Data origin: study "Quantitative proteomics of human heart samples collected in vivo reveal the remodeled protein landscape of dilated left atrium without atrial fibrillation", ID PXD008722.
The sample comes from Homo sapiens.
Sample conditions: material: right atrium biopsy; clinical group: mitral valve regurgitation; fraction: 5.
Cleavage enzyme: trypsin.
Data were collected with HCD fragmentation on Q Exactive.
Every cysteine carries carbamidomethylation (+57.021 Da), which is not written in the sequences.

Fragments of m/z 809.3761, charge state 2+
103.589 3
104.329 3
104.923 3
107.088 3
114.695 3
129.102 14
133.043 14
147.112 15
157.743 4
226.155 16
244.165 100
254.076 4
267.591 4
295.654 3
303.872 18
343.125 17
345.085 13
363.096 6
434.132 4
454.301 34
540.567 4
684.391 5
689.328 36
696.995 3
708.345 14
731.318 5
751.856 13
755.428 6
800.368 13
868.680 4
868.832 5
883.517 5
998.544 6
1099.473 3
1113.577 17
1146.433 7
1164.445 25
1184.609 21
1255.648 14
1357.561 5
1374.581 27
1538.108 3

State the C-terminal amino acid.
That is lysine (K).

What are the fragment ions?
y1 at 147.112; y2 at 244.165; y4 at 454.301; y6 at 684.391; y7 at 755.428; y8 at 883.517; y9 at 998.544; y10 at 1113.577; y11 at 1184.609; y12 at 1255.648; y13²⁺ at 708.345; y14²⁺ at 751.856; b3 at 363.096; b4 at 434.132; b11 at 1164.445; b13 at 1374.581; y1-H2O at 129.102; y2-H2O at 226.155; b3-H2O at 345.085; b11-H2O at 1146.433; b13-NH3 at 1357.561; precursor-H2O²⁺ at 800.368; imm C(cam) at 133.043

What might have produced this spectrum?
1) N[Deamidated]SCAADDKATEPLPK: 0.99

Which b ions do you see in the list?
b3, b4, b11 and b13.

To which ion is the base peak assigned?
The identity of the m/z 244.165 peak is y2: the last 2 residues (PK), charge 1+.

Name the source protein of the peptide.
Glycine amidinotransferase, mitochondrial (GATM, P50440), residues 48 to 62.

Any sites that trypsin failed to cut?
It contains 1, located after K8.